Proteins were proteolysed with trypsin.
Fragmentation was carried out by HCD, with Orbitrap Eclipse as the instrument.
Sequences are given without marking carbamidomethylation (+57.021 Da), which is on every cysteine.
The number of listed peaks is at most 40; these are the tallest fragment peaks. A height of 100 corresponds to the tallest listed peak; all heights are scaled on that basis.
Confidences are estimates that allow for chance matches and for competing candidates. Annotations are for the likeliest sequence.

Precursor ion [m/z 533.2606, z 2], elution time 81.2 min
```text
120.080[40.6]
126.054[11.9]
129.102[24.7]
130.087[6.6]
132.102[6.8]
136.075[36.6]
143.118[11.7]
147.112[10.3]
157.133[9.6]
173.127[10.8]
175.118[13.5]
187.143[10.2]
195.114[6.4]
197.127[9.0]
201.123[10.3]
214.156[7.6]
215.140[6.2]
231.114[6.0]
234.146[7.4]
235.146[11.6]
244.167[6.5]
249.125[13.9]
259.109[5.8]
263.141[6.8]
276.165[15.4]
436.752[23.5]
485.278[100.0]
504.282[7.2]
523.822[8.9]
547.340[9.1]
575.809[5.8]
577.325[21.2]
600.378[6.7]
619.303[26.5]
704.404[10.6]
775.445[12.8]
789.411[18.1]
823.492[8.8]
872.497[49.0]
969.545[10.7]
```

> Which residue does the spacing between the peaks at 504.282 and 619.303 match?
Peak-to-peak difference 115.021; matches aspartate (D), residue mass 115.027.

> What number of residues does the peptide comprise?
Length: 9 residues.

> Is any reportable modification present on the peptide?
No modification to report.

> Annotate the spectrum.
- 175.118: y1 +R
- 276.165: y2 +T
- 504.282: y4 +LD
- 619.303: y5 +D
- 789.411: y7 +GI
- 259.109: b2-H2O
- 249.125: a2
- 120.080: F immonium

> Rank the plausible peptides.
EFGIDLDTR 0.99